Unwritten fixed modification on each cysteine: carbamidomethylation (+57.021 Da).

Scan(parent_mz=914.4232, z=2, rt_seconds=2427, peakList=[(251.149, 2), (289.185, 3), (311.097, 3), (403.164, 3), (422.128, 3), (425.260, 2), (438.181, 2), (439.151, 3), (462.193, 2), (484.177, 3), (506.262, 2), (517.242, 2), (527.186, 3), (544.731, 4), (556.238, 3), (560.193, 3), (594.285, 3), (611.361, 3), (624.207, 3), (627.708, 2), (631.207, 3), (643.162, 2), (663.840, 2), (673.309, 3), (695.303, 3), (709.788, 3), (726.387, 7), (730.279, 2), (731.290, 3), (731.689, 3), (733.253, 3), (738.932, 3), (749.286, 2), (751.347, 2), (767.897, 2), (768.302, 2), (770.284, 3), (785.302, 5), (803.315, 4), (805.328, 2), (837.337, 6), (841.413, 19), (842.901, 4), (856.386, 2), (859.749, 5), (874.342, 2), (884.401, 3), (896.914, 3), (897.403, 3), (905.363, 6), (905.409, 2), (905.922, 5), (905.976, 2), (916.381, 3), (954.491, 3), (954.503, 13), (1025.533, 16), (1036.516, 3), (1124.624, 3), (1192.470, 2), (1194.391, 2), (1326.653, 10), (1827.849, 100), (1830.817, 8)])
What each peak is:
mz,ion
425.260,y3 +LHR
611.361,y5 +VS
726.387,y6 +D
841.413,y7 +D
954.503,y8 +I
1025.533,y9 +A
1326.653,y12 +SDV
663.840,y12++
803.315,b8
484.177,b5-H2O
785.302,b8-H2O
1827.849,p
Candidate: GSNDQSDVAIDDVSLHR
Probability: 99%
PTMs: none | Theoretical neutral mass: 1826.8395 Da | Mass error: -4.2 ppm | Matched intensity: 54% | Source protein: Zonadhesin-like (LOC116037329, A0A8D0ARM6) | Protein positions: 1039-1055 | Observed mass: 1826.832 Da | Residues whose order the peaks leave open: G1-Q5, S6-V8, V13-S14, L15-R17

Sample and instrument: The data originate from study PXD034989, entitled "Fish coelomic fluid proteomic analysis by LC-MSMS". The protease here was trypsin. Note that the instrument was timsTOF Pro.